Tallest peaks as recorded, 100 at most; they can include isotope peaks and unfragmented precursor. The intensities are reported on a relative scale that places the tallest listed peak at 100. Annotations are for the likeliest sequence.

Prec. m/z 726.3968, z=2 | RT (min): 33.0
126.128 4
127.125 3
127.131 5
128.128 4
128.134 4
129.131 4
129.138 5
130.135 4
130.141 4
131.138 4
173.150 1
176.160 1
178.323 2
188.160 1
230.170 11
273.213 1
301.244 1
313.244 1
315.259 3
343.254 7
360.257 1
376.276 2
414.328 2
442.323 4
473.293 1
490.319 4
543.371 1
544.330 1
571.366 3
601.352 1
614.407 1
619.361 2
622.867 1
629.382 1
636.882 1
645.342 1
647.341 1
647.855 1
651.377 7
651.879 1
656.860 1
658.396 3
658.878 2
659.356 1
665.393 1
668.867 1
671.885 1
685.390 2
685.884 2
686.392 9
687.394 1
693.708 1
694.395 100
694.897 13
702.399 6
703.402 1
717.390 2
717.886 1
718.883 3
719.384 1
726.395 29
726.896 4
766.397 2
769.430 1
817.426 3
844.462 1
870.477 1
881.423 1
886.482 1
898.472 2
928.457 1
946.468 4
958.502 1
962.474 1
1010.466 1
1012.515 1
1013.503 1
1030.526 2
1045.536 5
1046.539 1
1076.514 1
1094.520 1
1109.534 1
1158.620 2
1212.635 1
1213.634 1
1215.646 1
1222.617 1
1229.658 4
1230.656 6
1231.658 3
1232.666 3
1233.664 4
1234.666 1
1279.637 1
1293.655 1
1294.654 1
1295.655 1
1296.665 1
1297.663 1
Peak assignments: [(376.276, "y1 +K[TMT6plex]"), (490.319, "y2 +N"), (619.361, "y3 +E"), (766.397, "y4 +M[Oxidation]"), (881.423, "y5 +D"), (1010.466, "y6 +E"), (1109.534, "y7 +V"), (343.254, "b1 +[TMT6plex]-L"), (442.323, "b2 +V"), (571.366, "b3 +E"), (686.392, "b4 +D"), (962.474, "b6 +M[Oxidation]E"), (1076.514, "b7 +N"), (473.293, "y2-NH3"), (601.352, "y3-H2O"), (702.399, "y4-CH4SO"), (817.426, "y5-CH4SO"), (946.468, "y6-CH4SO"), (1045.536, "y7-CH4SO"), (769.430, "b5-CH4SO"), (898.472, "b6-CH4SO"), (1012.515, "b7-CH4SO"), (315.259, "a1"), (414.328, "a2"), (543.371, "a3"), (658.396, "a4"), (694.395, "parent-CH4SO²⁺"), (717.390, "parent-H2O²⁺"), (726.395, "parent²⁺"), (230.170, "tag ion"), (126.128, "reporter"), (127.125, "reporter"), (127.131, "reporter"), (128.128, "reporter"), (128.134, "reporter"), (129.131, "reporter"), (129.138, "reporter"), (130.135, "reporter"), (130.141, "reporter"), (131.138, "reporter"), (687.394, "b4 M+1"), (694.897, "parent-CH4SO²⁺ M+1"), (703.402, "y4-CH4SO M+1"), (717.886, "parent-H2O²⁺ M+1"), (726.896, "parent²⁺ M+1"), (1046.539, "y7-CH4SO M+1")]
Top hit: [TMT6plex]-LVEDM[Oxidation]ENK[TMT6plex] (confident, 99%)
Mods: a TMT 6/10/11-plex tag on the N-terminus, oxidation on M5 and a TMT 6/10/11-plex tag on K8
Formula: C56[13C]8H108N12[15N]2O21S
Backbone bonds with an ion: 7 of 7
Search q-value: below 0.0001
Protein match: F-actin-capping protein subunit beta (Capzb, P47757)
Residues: 216-223
Neutral mass: 1450.779 Da

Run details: The material is from Mus musculus. Conditions of this sample: strain: C57BL/6J; material: quadriceps muscle; extract: TiO2 phosphopeptide enrichment (acetyl-lysine flow-through); sex: male; mixed groups: young, aged, aged + Corylin, pooled reference. The digesting enzyme was trypsin. Instrument = Orbitrap Fusion Lumos.